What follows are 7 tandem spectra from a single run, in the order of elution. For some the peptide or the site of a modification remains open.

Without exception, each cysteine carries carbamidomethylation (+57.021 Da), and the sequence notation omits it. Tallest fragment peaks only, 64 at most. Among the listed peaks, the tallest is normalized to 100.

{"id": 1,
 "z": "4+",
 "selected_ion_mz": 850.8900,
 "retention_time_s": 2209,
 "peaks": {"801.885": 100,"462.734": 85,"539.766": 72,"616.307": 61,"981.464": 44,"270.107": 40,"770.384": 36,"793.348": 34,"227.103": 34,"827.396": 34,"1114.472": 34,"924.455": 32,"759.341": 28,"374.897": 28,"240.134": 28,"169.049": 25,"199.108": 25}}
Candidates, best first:
1) DSDMASHIQQPGGHGNPGPAPSPSPGPGPGPGASER - weak
Peak identities: 462.734 is y10++; 539.766 is y12++; 616.307 is y6; 981.464 is y11; 770.384 is y8; 827.396 is y9; 924.455 is y10

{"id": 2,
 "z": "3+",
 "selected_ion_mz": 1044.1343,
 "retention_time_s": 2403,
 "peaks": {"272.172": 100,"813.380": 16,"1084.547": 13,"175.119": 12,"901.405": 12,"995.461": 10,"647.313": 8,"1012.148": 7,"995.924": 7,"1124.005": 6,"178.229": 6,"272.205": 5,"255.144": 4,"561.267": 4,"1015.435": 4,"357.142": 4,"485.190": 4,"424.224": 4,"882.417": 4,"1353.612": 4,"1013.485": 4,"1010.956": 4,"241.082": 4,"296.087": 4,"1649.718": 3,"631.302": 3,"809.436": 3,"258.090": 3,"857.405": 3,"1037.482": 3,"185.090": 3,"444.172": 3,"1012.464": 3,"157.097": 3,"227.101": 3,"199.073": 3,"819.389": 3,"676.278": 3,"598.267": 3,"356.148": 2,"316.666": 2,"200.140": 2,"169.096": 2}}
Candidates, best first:
1) AAKPCPTEASPPAASPSGDSS[Phospho]PPATAPYDPR - very weak
2) AAKPCPTEASPPAAS[Phospho]PSGDSSPPATAPYDPR - very weak
3) AAKPCPTEASPPAASPSGDS[Phospho]SPPATAPYDPR - very weak
The peaks do not settle the modification site.
Peak identities for the first candidate: 272.172 is y2; 1084.547 is y10; 175.119 is y1; 995.461 is b10-H2O; 647.313 is y5; 255.144 is y2-NH3; 357.142 is int PSGD; 1013.485 is b10; 1010.956 is y20++; 631.302 is b13-NH3++; 258.090 is int PC; 185.090 is int SP; 444.172 is int PSGDS; 157.097 is int SP-CO; 819.389 is y7; 200.140 is int AK; 169.096 is int PA

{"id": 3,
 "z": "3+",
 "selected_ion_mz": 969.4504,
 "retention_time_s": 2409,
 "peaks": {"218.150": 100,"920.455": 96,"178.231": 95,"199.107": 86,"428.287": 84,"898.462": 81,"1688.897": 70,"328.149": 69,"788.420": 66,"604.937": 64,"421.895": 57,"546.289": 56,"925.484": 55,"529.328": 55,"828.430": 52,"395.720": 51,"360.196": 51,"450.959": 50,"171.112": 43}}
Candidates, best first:
1) TPEKLDNTPAS[Phospho]PPRS[Phospho]PTEPSDTPIAK - very weak
2) TPEKLDNT[Phospho]PAS[Phospho]PPRSPTEPSDTPIAK - very weak
3) TPEKLDNT[Phospho]PASPPRS[Phospho]PTEPSDTPIAK - very weak
4) TPEKLDNTPASPPRS[Phospho]PT[Phospho]EPSDTPIAK - very weak
The peaks do not settle the modification site.
Peak identities for the first candidate: 218.150 is y2; 199.107 is b2; 428.287 is y4; 328.149 is b3; 529.328 is y5; 828.430 is y8; 171.112 is a2

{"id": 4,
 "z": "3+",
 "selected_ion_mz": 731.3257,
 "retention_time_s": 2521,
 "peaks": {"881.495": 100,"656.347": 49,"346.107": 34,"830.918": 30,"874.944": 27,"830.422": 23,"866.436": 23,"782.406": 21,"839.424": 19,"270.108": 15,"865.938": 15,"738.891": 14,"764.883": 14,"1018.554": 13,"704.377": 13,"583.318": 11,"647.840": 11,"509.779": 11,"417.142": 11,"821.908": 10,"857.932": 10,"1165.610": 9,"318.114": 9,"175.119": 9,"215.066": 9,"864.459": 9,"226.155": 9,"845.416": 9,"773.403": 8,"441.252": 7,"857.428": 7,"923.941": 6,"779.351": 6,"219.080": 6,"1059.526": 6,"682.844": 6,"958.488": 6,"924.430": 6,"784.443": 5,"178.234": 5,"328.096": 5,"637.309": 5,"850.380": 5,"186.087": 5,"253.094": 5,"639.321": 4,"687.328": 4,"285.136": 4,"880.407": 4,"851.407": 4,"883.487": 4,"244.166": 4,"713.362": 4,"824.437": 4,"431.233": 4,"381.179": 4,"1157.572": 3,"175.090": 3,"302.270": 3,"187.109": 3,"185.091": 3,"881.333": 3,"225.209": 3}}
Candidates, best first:
1) [Acetyl]-GDMANSS[Phospho]IEFHPKPQQQR - strong
2) [Acetyl]-GDMANS[Phospho]SIEFHPKPQQQR - very weak
The peaks do not settle the modification site.
Peak identities for the first candidate: 881.495 is y7; 656.347 is y5; 346.107 is b3; 874.944 is y15-H3PO4++; 782.406 is y13-H3PO4++; 839.424 is y14-H3PO4++; 738.891 is y12-H3PO4++; 1018.554 is y8; 704.377 is y11++; 583.318 is y9++; 647.840 is y10++; 509.779 is y8++; 417.142 is b4; 1165.610 is y9; 318.114 is a3; 175.119 is y1; 215.066 is b2; 864.459 is y7-NH3; 226.155 is int PK; 441.252 is y7++; 923.941 is y15++; 784.443 is y6; 328.096 is b3-H2O; 186.087 is int AN; 639.321 is y5-NH3; 285.136 is int FH; 431.233 is y3

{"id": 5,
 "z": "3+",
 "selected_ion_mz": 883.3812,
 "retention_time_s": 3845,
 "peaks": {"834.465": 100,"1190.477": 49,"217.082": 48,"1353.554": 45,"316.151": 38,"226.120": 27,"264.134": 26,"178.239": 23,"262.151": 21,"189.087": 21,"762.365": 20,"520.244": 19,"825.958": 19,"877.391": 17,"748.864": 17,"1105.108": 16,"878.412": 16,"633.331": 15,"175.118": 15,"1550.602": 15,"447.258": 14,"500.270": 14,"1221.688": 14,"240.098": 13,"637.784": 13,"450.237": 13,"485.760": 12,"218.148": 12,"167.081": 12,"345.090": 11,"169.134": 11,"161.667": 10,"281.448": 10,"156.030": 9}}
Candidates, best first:
1) SEVIAVEESGPVYDS[Phospho]EDELEESR - very strong
Peak identities: 1190.477 is y10-H3PO4; 217.082 is b2; 1353.554 is y11-H3PO4; 316.151 is b3; 262.151 is y2; 189.087 is a2; 762.365 is y6; 520.244 is y4; 877.391 is y7; 633.331 is y5; 175.118 is y1; 1550.602 is y12; 500.270 is b5

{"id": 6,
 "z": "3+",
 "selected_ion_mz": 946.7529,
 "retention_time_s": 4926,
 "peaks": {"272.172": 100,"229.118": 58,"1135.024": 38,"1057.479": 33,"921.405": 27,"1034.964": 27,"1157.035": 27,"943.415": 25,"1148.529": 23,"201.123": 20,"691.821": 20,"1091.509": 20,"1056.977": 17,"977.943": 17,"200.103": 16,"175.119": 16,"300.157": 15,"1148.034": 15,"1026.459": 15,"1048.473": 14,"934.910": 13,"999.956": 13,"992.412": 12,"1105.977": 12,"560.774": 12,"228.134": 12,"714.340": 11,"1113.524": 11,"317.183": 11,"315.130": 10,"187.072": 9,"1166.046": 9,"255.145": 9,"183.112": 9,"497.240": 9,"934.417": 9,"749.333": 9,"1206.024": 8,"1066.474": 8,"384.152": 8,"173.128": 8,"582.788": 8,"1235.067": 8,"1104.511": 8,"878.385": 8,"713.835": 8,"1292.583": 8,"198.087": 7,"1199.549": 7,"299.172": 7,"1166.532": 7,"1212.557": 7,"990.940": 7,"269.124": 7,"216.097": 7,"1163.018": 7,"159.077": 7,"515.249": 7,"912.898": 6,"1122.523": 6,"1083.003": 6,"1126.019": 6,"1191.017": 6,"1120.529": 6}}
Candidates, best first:
1) LDAQSLNLSQEDFDRYMSGQTS[Phospho]PR - strong
2) LDAQSLNLSQEDFDRYMS[Phospho]GQTSPR - very weak
The peaks do not settle the modification site.
Peak identities for the first candidate: 272.172 is y2; 229.118 is b2; 1057.479 is b18++; 1157.035 is y20-H3PO4++; 943.415 is y16-H3PO4++; 201.123 is a2; 1056.977 is y18-H3PO4++; 200.103 is int AQ; 175.119 is y1; 300.157 is b3; 1048.473 is b18-H2O++; 999.956 is y17-H3PO4++; 992.412 is y16++; 1105.977 is y18++; 228.134 is int LN; 714.340 is y12-H3PO4++ isotope; 1113.524 is y19-H3PO4++; 315.130 is int DAQ; 187.072 is int DA; 255.145 is y2-NH3; 497.240 is b5-H2O; 1206.024 is y20++; 582.788 is y10-H3PO4++; 1235.067 is b22-H3PO4++; 713.835 is y12-H3PO4++; 198.087 is int QS-H2O; 216.097 is int QS; 159.077 is int DA-CO; 515.249 is b5

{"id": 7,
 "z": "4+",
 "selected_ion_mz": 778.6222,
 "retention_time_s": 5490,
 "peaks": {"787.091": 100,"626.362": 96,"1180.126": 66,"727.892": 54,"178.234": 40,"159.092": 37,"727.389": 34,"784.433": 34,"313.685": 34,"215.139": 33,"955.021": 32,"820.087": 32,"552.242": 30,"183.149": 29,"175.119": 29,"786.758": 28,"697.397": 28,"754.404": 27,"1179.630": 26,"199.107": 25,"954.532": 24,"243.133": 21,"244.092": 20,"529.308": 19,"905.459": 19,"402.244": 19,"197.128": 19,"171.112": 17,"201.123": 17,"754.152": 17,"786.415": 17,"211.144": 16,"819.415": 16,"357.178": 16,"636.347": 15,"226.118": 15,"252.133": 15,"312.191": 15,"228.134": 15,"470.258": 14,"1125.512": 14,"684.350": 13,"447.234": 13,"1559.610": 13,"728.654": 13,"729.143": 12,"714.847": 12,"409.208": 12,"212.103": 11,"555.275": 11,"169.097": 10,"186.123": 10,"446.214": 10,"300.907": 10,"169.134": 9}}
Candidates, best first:
1) ELAGVLPQVHGS[Phospho]WESLNEDWSAPPASVR - weak
2) ELAGVLPQVHGSWES[Phospho]LNEDWSAPPASVR - very weak
The peaks do not settle the modification site.
Peak identities for the first candidate: 626.362 is y6; 159.092 is immonium W; 784.433 is y8; 313.685 is y6++; 215.139 is a2; 175.119 is y1; 697.397 is y7; 243.133 is b2; 529.308 is y5; 357.178 is int LNE; 228.134 is int AGV; 470.258 is b5

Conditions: organism=Mus musculus. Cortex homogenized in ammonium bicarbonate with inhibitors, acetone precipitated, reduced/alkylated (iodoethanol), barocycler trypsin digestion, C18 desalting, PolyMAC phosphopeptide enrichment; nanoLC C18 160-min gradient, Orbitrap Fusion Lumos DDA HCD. Proteins were subjected to digestion with trypsin. Precursors were fragmented using HCD; instrument: Orbitrap Fusion Lumos.